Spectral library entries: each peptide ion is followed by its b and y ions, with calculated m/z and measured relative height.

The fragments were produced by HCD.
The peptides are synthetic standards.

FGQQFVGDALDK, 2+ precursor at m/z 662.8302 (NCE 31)
147.113 / 35 <y1>
205.097 / 24 <b2>
262.140 / 25 <y2>
333.156 / 42 <b3>
375.224 / 12 <y3>
446.261 / 20 <y4>
461.214 / 23 <b4>
561.288 / 15 <y5>
608.283 / 14 <b5>
618.309 / 100 <y6>
707.351 / 8 <b6>
717.378 / 75 <y7>
864.446 / 82 <y8>
992.505 / 41 <y9>
1177.585 / 11 <y11>

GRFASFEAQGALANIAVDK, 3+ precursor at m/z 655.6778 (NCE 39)
147.113 / 40 <y1>
214.130 / 5 <b2>
262.140 / 41 <y2>
333.672 / 2 <b6++>
361.208 / 33 <y3>
398.193 / 9 <b7++>
422.250 / 2 <y8++>
432.245 / 59 <y4>
433.711 / 9 <b8++>
497.741 / 2 <b9++>
519.267 / 29 <b5>
526.251 / 10 <b10++>
545.329 / 13 <y5>
561.770 / 2 <b11++>
650.349 / 4 <y13++>
659.372 / 24 <y6>
666.336 / 40 <b6>
730.409 / 42 <y7>
767.394 / 39 <b15++>
767.399 / 39 <y15++>
795.378 / 100 <b7>
843.493 / 18 <y8>
866.416 / 26 <b8>
914.531 / 7 <y9>
971.552 / 22 <y10>
994.474 / 7 <b9>
1051.496 / 8 <b10>
1099.611 / 3 <y11>
1122.533 / 10 <b11>

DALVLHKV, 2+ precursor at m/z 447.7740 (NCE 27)
118.086 / 4 <y1>
187.071 / 67 <b2>
246.181 / 30 <y2>
248.666 / 1 <y4++>
298.200 / 4 <y5++>
300.155 / 70 <b3>
354.742 / 59 <y6++>
383.240 / 40 <y3>
389.235 / 3 <b7++>
390.261 / 24 <y7++>
399.224 / 19 <b4>
496.324 / 77 <y4>
512.308 / 3 <b5>
595.393 / 100 <y5>
649.367 / 6 <b6>
708.477 / 58 <y6>
777.462 / 5 <b7>
779.514 / 1 <y7>

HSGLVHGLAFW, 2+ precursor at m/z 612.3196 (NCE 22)
205.097 / 19 <y1>
225.098 / 12 <b2>
344.680 / 5 <b7++>
352.166 / 28 <y2>
401.222 / 9 <b8++>
423.203 / 4 <y3>
436.741 / 67 <b9++>
494.272 / 10 <b5>
510.275 / 100 <b10++>
593.308 / 6 <y5>
631.331 / 12 <b6>
688.353 / 4 <b7>
730.367 / 11 <y6>
801.437 / 15 <b8>
829.436 / 2 <y7>
872.474 / 32 <b9>
999.541 / 13 <y9>
1019.542 / 19 <b10>
1086.573 / 12 <y10>

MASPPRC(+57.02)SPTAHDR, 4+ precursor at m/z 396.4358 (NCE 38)
175.119 / 87 <y1>
203.085 / 10 <b2>
214.106 / 12 <y3++>
249.625 / 3 <y4++>
290.117 / 3 <b3>
290.146 / 23 <y2>
348.675 / 3 <y6++>
367.174 / 3 <y9+++>
399.524 / 4 <y10+++>
427.205 / 31 <y3>
431.875 / 8 <y11+++>
498.242 / 39 <y4>
550.257 / 4 <y9++>
598.783 / 100 <y10++>
599.290 / 80 <y5>
647.309 / 39 <y11++>
690.826 / 9 <y12++>
696.342 / 25 <y6>
783.374 / 9 <y7>
943.405 / 13 <y8>

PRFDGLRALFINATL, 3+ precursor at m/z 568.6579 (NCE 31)
132.102 / 25 <y1>
233.150 / 27 <y2>
254.161 / 2 <b2>
304.187 / 2 <y3>
401.230 / 1 <b3>
421.735 / 1 <b7++>
457.254 / 1 <b8++>
513.796 / 8 <b9++>
516.257 / 13 <b4>
587.330 / 61 <b10++>
643.872 / 44 <b11++>
700.893 / 100 <b12++>
736.412 / 66 <b13++>
786.936 / 24 <b14++>

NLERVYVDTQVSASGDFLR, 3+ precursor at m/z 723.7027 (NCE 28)
175.119 / 7 <y1>
228.134 / 12 <b2>
288.203 / 2 <y2>
435.271 / 8 <y3>
437.743 / 2 <b7++>
495.256 / 9 <b8++>
513.278 / 2 <b4>
545.780 / 16 <b9++>
550.298 / 3 <y4>
607.320 / 21 <y5>
609.809 / 10 <b10++>
612.346 / 8 <b5>
659.344 / 6 <b11++>
694.352 / 41 <y6>
702.859 / 3 <b12++>
765.389 / 29 <y7>
775.410 / 19 <b6>
852.421 / 100 <y8>
874.478 / 26 <b7>
951.489 / 32 <y9>
989.505 / 25 <b8>
1079.548 / 2 <y10>
1090.553 / 16 <b9>
1218.611 / 26 <b10>
1317.680 / 2 <b11>

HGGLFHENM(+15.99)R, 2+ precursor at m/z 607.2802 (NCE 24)
195.088 / 53 <b2>
365.193 / 38 <b4>
538.751 / 100 <y9++>
565.240 / 28 <y4>
702.299 / 28 <y5>
849.367 / 27 <y6>
1019.473 / 45 <y8>
1039.441 / 23 <b9>
1076.494 / 35 <y9>

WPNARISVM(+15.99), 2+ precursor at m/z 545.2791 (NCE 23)
166.053 / 71 <y1>
265.122 / 11 <y2>
284.139 / 18 <b2>
352.154 / 6 <y3>
398.182 / 3 <b3>
403.713 / 5 <y7++>
452.239 / 100 <y8++>
462.756 / 7 <b8++>
465.238 / 4 <y4>
469.219 / 1 <b4>
621.339 / 7 <y5>
625.320 / 5 <b5>
692.376 / 24 <y6>
738.405 / 13 <b6>
806.419 / 40 <y7>
825.437 / 4 <b7>
903.472 / 64 <y8>
924.505 / 22 <b8>

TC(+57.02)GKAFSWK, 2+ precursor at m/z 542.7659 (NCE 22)
147.113 / 56 <y1>
262.086 / 76 <b2>
319.107 / 4 <b3>
333.192 / 10 <y2>
420.224 / 14 <y3>
447.202 / 13 <b4>
492.242 / 56 <y8++>
518.239 / 10 <b5>
567.293 / 15 <y4>
638.330 / 23 <y5>
665.308 / 16 <b6>
752.340 / 12 <b7>
823.446 / 100 <y7>
938.419 / 30 <b8>

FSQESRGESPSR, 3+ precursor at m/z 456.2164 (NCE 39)
175.119 / 29 <y1>
235.108 / 6 <b2>
359.204 / 10 <y3>
438.220 / 34 <y8++>
446.236 / 22 <y4>
502.741 / 17 <y9++>
566.771 / 43 <y10++>
610.287 / 100 <y11++>
632.300 / 21 <y6>

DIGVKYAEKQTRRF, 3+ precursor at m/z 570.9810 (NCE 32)
166.086 / 3 <y1>
229.118 / 12 <b2>
286.140 / 22 <b3>
322.187 / 1 <y2>
354.201 / 1 <y5++>
385.208 / 3 <b4>
418.248 / 13 <y6++>
482.770 / 2 <y7++>
518.288 / 11 <y8++>
599.820 / 48 <y9++>
663.867 / 66 <y10++>
676.366 / 1 <b6>
713.402 / 12 <y11++>
741.912 / 100 <y12++>
747.404 / 1 <b7>
798.454 / 1 <y13++>
835.490 / 1 <y6>
876.446 / 1 <b8>

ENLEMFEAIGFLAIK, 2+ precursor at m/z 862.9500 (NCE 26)
147.113 / 51 <y1>
244.093 / 100 <b2>
260.197 / 24 <y2>
331.234 / 43 <y3>
357.177 / 45 <b3>
444.318 / 14 <y4>
486.219 / 24 <b4>
648.408 / 70 <y6>
961.572 / 16 <y9>
1108.640 / 43 <y10>
1239.681 / 20 <y11>

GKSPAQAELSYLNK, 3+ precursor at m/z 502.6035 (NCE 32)
137.081 / 1 <b3++>
147.113 / 13 <y1>
185.608 / 1 <b4++>
186.124 / 27 <b2>
221.126 / 7 <b5++>
261.156 / 58 <y2>
269.155 / 3 <y4++>
273.156 / 13 <b3>
285.156 / 15 <b6++>
312.671 / 5 <y5++>
320.674 / 11 <b7++>
369.213 / 3 <y6++>
370.208 / 12 <b4>
374.240 / 41 <y3>
385.196 / 7 <b8++>
441.246 / 30 <b5>
441.738 / 1 <b9++>
469.253 / 1 <y8++>
485.254 / 2 <b10++>
533.282 / 1 <y9++>
537.303 / 39 <y4>
569.304 / 25 <b6>
617.327 / 2 <y11++>
623.327 / 7 <b12++>
624.335 / 100 <y5>
640.341 / 22 <b7>
660.843 / 1 <y12++>
737.419 / 67 <y6>
769.384 / 25 <b8>
866.462 / 24 <y7>
882.468 / 3 <b9>
937.499 / 24 <y8>
969.500 / 1 <b10>
1065.557 / 1 <y9>
1132.563 / 1 <b11>
1136.595 / 1 <y10>